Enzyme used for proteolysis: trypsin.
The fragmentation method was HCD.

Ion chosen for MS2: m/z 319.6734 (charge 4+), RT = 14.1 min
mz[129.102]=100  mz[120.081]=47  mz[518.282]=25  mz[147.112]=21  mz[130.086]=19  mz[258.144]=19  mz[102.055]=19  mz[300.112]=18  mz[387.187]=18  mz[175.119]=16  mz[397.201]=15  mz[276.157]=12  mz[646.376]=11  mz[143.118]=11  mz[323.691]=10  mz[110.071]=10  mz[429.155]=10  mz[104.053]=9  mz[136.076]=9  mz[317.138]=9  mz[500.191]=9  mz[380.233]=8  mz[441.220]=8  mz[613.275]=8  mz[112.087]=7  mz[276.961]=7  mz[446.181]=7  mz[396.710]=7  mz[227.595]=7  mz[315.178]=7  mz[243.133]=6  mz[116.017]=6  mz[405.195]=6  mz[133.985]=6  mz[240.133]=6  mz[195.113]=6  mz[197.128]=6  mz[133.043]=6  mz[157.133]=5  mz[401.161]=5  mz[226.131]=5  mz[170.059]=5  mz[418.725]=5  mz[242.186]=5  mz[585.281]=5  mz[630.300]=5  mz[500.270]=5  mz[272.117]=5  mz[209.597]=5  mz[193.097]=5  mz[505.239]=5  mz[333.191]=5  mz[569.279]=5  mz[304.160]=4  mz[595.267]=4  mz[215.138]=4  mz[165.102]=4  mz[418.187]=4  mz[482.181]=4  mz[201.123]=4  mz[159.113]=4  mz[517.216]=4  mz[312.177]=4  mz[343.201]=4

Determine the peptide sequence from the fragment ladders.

The precursor at m/z 319.6734, charge 4+, has a neutral mass of 1274.664 Da.

The y-ion series, read from the C-terminus, with a start of 19.018 (water plus a proton):
y1 147.112: +128.094 = K
y2 276.157: +129.045 = E
y3 405.195: +129.038 = E
y4 518.282: +113.087 = L/I
y5 646.376: +128.094 = K
Difference between MH+ and the last y ion: 629.30 = a gap, not read here

From a start of one proton (1.007), the b ions read from the N-terminal end:
b2 317.138: +316.131 = possibly C(+57.02) + R (order not shown)
b3 446.181: +129.043 = E
b4 517.216: +71.035 = A
b5 630.300: +113.084 = L/I

From these steps alone: (316.131 Da)EALKLEEK. L stands for leucine or isoleucine, which have the same mass.

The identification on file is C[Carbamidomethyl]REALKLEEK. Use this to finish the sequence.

316.131 = C[Carbamidomethyl]R (calculated 316.132)
Calculated mass 1274.665 Da; observed 1274.664 Da.

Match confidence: high
Marked peaks:
ion	m/z
y1	147.112
y2	276.157
y3	405.195
y4	518.282
y5	646.376
y5^2+	323.691
y6^2+	380.233
b2	317.138
b3	446.181
b4	517.216
b5	630.300
y1-18	129.102
y1-17	130.086
y2-18	258.144
y3-18	387.187
y4-18	500.270
y5-17^2+	315.178
b2-17	300.112
b3-17	429.155
b4-17	500.191
b5-17	613.275
a1	133.043
a3	418.187
imm E	102.055
imm R-17	112.087